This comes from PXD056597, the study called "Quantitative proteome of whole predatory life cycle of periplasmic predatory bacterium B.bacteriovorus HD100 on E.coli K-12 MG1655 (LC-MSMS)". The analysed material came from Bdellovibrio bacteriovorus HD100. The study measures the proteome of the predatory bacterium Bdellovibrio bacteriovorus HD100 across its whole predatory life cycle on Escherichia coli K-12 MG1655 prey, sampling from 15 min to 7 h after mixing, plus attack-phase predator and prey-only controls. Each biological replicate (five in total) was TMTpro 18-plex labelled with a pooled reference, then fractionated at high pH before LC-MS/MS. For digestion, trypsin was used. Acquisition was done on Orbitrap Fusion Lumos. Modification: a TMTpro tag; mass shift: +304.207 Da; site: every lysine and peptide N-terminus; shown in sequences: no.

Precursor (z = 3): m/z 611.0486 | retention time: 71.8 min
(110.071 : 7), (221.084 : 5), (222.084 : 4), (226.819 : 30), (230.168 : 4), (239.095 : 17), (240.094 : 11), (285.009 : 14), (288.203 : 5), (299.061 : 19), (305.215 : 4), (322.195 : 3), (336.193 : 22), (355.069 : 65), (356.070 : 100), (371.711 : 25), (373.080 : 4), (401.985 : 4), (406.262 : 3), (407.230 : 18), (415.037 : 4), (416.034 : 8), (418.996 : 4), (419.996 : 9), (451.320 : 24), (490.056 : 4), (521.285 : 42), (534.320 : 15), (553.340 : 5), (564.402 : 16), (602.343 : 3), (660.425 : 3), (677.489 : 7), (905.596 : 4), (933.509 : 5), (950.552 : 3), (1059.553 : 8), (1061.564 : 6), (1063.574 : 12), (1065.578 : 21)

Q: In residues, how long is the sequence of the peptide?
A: 11 amino acid residues.

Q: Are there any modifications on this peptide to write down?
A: No modification to report.

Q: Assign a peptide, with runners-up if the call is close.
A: TQHAALDILIK 99%

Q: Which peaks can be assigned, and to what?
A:
immonium H: 110.071
intact tag: 305.215
b3++: 336.193
b4++: 371.711
b1: 406.262
b5++: 407.230
y1: 451.320
b7++: 521.285
b2: 534.320
y2: 564.402
y3: 677.489
y5: 905.596

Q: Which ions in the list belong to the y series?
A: y1, y2, y3 and y5.